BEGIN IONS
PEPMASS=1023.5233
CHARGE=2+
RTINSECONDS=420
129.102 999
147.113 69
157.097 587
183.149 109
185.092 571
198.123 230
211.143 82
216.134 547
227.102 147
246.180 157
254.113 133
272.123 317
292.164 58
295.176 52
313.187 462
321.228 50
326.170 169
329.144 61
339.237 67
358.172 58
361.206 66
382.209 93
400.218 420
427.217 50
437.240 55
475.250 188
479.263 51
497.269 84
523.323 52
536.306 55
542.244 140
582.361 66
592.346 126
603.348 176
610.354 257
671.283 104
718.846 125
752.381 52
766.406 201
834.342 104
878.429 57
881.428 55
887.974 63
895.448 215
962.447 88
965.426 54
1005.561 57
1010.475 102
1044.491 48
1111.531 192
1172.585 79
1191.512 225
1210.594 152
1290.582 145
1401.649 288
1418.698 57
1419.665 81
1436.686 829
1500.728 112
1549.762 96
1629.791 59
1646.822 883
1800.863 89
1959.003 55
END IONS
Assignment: SPSKPLPEVTDEYKNDVK (0.99)
Modified residues: none
Formula: C90H144N22O32
Precursor mass error: +0.2 ppm
Explained intensity: 87%
Bonds covered: 16 of 17
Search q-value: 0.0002
Annotation:
- y(1), 147.113
- y(2), 246.180
- y(3), 361.206
- y(4), 475.250
- y(5), 603.348
- y(6), 766.406
- y(7), 895.448
- y(8), 1010.475
- y(9), 1111.531
- y(10), 1210.594
- y(12), 1436.686
- y(12)++, 718.846
- y(13), 1549.762
- y(14), 1646.822
- y(17), 1959.003
- b(2), 185.092
- b(3), 272.123
- b(4), 400.218
- b(5), 497.269
- b(6), 610.354
- b(16), 1800.863
- y(1)-H2O, 129.102
- y(7)-NH3, 878.429
- y(12)-NH3, 1419.665
- y(14)-NH3, 1629.791
- b(3)-H2O, 254.113
- b(4)-H2O, 382.209
- b(5)-H2O, 479.263
- b(6)-H2O, 592.346
- a(2), 157.097
- a(6), 582.361
- internal PL-CO, 183.149
- internal SK-H2O, 198.123
- internal PL, 211.143
- internal SK, 216.134
- internal PE, 227.102
- internal YK, 292.164
- internal PSK-H2O, 295.176
- internal PSK, 313.187
- internal PEV, 326.170
- internal NDV, 329.144
- internal KPL, 339.237
- internal KND, 358.172
- internal PEVT, 427.217
- internal PLPE, 437.240
- internal PSKPL, 523.323
- internal PLPEV, 536.306
- internal PEVTD, 542.244
- internal PEVTDE, 671.283

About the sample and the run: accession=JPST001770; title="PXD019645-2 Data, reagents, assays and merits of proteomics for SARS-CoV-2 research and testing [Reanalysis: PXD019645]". The protease here was trypsin. The instrument was Orbitrap Fusion Lumos.